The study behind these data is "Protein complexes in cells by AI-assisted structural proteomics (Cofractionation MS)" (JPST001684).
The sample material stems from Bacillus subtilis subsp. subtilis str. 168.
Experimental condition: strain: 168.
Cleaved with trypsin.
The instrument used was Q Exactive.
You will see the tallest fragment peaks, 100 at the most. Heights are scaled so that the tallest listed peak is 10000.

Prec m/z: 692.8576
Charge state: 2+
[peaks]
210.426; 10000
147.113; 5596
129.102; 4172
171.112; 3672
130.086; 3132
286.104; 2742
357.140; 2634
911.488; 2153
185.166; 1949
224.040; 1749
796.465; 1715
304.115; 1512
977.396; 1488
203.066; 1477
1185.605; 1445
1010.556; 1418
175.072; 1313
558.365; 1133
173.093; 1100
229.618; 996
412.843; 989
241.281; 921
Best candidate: SDTAVDHTGLGAIK
Estimated probability: 50%
Not ruled out: SDTAVDHTGIGAIK (50%)
These differ only by I and L, which have the same mass.
Observed mass: 1383.701 Da
Identified fragments for the first candidate:
147.113,y1
129.102,y1-H2O
171.112,internal-AV
130.086,y1-NH3
286.104,b3-H2O
357.140,b4-H2O
911.488,y9
796.465,y8
304.115,b3
203.066,b2
1010.556,y10
175.072,a2
558.365,y6
173.093,internal-TA